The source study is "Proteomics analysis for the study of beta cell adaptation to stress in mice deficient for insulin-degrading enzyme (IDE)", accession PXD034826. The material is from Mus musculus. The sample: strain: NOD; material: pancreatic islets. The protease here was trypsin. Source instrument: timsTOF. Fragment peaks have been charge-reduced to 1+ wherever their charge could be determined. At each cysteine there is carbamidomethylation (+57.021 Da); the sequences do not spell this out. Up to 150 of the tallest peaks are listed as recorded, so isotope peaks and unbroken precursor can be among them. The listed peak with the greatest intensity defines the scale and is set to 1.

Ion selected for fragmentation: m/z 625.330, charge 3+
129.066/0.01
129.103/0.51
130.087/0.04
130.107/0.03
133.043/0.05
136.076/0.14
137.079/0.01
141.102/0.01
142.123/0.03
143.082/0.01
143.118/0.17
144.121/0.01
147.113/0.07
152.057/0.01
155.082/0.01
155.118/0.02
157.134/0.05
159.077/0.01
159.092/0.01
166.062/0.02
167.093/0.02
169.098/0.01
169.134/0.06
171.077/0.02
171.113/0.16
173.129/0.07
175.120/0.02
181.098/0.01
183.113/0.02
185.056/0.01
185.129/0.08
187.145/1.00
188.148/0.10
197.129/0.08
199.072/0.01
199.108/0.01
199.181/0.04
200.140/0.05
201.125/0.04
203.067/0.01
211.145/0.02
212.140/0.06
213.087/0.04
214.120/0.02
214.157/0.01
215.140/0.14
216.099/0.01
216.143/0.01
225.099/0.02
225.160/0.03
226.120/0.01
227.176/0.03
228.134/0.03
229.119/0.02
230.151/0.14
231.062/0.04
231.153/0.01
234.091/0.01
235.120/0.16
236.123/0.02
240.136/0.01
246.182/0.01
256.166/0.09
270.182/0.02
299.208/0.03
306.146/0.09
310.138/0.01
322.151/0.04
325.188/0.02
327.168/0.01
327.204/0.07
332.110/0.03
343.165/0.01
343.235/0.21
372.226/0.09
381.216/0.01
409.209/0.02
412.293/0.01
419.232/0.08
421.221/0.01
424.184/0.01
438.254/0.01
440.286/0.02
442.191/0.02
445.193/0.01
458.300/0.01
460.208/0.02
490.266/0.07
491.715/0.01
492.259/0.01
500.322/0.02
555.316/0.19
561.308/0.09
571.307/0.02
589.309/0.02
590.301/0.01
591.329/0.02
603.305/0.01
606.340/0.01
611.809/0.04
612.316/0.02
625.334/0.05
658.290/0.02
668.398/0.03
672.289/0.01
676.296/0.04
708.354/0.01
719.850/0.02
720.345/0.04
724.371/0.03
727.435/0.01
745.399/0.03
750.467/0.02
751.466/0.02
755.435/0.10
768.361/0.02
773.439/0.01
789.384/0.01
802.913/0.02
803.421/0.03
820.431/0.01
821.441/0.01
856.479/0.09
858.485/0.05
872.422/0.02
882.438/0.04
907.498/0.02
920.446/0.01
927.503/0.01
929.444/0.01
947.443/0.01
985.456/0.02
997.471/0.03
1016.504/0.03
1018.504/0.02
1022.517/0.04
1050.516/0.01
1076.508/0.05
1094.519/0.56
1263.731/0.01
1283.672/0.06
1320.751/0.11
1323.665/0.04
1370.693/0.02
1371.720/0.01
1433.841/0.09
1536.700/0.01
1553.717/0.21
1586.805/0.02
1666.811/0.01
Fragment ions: 147.11: y1 +K, 246.18: y2 +V, 343.24: y3 +P, 555.32: y5 +PD, 668.40: y6 +L, 755.44: y7 +S, 856.48: y8 +T, 1016.50: y9 +C, 1283.67: y12 +PGL, 1370.69: y13 +S, 802.91: y15++ +PH, 171.11: b2 +VA, 270.18: b3 +V, 591.33: b6 +PHS, 745.40: b8 +PG, 858.49: b9 +L, 1018.50: b10 +C, 129.10: y1-H2O, 130.09: y1-NH3, 1586.81: y15-H2O, 143.12: a2, 625.33: prec+++, 133.04: C(cam) immonium, 130.11: y1-H2O M+1, 144.12: a2 M+1, 803.42: y15++ M+1
Sequence: VAVPHSPGLCTSLPDPVK
Confidence in the match: near certain
Lower-ranked matches: n/a
Modifications: only the fixed ones
Intensity explained: 27%
Backbone bonds with an ion: 13 of 17
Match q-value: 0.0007
From protein: Endosome/lysosome-associated apoptosis and autophagy regulator 1 (Elapor1, A2AFS3)
Location: 70-87
Species: Mus musculus
Observed mass: 1872.968 Da
Order not fixed by the main ion series: V1-A2, P4-H5, P7-G8, P14-D15